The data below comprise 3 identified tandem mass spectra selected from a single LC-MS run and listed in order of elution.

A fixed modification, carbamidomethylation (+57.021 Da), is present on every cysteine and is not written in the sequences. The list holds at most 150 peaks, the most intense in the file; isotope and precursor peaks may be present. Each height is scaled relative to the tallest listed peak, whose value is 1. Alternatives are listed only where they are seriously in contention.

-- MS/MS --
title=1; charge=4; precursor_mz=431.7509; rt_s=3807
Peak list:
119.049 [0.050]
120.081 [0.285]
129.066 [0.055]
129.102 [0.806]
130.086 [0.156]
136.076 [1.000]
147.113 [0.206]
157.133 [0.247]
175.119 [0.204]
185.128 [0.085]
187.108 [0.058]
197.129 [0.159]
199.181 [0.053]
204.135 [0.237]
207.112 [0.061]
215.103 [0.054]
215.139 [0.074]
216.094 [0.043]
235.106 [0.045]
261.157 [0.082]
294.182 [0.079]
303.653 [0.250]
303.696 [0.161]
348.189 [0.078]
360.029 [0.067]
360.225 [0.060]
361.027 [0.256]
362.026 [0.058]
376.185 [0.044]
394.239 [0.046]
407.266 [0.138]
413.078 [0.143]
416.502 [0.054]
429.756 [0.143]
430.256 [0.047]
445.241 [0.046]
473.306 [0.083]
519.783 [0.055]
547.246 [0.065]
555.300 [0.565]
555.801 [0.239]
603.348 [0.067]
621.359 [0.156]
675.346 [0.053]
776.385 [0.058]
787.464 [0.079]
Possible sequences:
#1 VKLFDVYAGEKLGVGK selected as M+1 (prob. 90%)
What each peak is: {"120.08": "immonium F", "129.10": "y1-H2O", "130.09": "y1-NH3", "136.08": "immonium Y", "147.11": "y1", "187.11": "y2-NH3", "204.14": "y2", "360.23": "y4", "376.19": "internal LFD", "394.24": "y8++", "429.76": "y9++", "430.26": "y9++ M+1", "473.31": "y5", "603.35": "b5", "787.46": "y8"}

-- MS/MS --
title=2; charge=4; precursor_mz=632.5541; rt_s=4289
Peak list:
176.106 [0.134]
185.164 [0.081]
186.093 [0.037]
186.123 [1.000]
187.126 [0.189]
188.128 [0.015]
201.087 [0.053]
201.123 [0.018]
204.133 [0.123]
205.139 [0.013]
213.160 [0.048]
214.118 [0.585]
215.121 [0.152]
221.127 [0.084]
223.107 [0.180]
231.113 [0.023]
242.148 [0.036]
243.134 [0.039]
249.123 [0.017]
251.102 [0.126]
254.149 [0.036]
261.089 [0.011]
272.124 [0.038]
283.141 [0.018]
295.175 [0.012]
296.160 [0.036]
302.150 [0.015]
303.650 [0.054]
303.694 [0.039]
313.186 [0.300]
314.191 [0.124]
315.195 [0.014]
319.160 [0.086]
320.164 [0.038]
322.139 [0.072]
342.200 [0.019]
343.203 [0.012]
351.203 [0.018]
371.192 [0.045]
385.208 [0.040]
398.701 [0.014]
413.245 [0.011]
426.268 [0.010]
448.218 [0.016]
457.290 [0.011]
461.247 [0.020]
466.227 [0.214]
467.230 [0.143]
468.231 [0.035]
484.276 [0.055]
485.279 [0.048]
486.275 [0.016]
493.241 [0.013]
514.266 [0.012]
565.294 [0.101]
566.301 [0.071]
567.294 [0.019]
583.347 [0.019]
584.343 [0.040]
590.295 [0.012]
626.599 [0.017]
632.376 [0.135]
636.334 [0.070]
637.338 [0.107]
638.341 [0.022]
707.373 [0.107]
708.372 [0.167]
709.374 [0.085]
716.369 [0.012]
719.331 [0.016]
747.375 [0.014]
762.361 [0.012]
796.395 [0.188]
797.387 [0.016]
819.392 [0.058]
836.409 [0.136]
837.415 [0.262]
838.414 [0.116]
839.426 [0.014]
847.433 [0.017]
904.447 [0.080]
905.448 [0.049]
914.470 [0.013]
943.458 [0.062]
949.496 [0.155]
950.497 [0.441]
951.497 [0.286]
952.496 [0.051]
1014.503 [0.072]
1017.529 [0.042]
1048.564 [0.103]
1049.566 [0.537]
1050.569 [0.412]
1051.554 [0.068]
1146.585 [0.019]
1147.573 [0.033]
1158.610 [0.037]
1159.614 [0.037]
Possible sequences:
#1 FTAEMESKLDEVEIGKEEWQK selected as M+1 (prob. 90%)
What each peak is: {"221.13": "a2", "231.11": "b2-H2O", "249.12": "b2", "283.14": "y6+++", "302.15": "y7+++", "461.25": "y3", "590.30": "y4", "719.33": "y5", "847.43": "y6", "904.45": "y7", "905.45": "y7 M+1", "1017.53": "y8", "1146.59": "y9"}

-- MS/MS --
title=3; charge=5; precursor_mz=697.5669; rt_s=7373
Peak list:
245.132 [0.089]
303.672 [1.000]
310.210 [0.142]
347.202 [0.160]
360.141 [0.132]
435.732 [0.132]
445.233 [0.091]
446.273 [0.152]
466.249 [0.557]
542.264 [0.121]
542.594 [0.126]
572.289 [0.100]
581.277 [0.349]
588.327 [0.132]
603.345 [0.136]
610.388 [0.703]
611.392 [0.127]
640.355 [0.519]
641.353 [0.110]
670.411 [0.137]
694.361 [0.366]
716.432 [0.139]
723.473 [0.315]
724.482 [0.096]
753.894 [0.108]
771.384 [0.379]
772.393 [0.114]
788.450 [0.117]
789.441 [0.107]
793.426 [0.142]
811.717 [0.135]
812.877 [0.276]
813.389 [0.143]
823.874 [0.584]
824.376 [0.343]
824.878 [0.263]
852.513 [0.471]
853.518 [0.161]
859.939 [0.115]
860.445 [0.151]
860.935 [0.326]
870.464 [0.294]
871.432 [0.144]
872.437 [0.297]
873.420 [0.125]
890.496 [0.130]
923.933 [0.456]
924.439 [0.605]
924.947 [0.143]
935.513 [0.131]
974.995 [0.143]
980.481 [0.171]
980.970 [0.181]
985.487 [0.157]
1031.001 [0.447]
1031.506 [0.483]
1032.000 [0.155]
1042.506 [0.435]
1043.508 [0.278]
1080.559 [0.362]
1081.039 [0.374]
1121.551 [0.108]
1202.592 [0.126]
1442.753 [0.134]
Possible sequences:
#1 TAKPVILEPMMLVTITVPEENLGDVMGHVTAR with a sodium ion in place of a proton (+21.982 Da); the site is not settled (prob. 90%)
What each peak is: {"245.13": "internal ML", "310.21": "internal PVI", "347.20": "y3", "360.14": "internal PMM", "435.73": "y8++", "446.27": "y4", "572.29": "internal PMMLV", "610.39": "b6", "611.39": "b6 M+1", "640.36": "y6", "641.35": "y6 M+1", "723.47": "b7", "724.48": "b7 M+1", "771.38": "y7", "772.39": "y7 M+1", "823.87": "y15++", "824.38": "y15++ M+1", "824.88": "y15++ M+2", "852.51": "b8", "853.52": "b8 M+1", "870.46": "y8", "873.42": "y16++", "923.93": "y17++", "924.44": "y17++ M+1", "924.95": "y17++ M+2", "980.48": "y18++", "985.49": "y9", "1031.00": "y19++", "1031.51": "y19++ M+1", "1032.00": "y19++ M+2", "1042.51": "y10", "1043.51": "y10 M+1", "1202.59": "y22++"}

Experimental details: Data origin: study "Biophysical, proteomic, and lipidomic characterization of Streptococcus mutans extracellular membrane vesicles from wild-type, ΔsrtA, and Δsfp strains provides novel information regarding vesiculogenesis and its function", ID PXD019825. The sample was prepared from Streptococcus mutans serotype C. Experimental condition: material: cytoplasmic membrane; medium: Terleckyj defined medium; genotype: wild type. Digested with trypsin. The mass spectrometer used for acquisition was Q Exactive HF.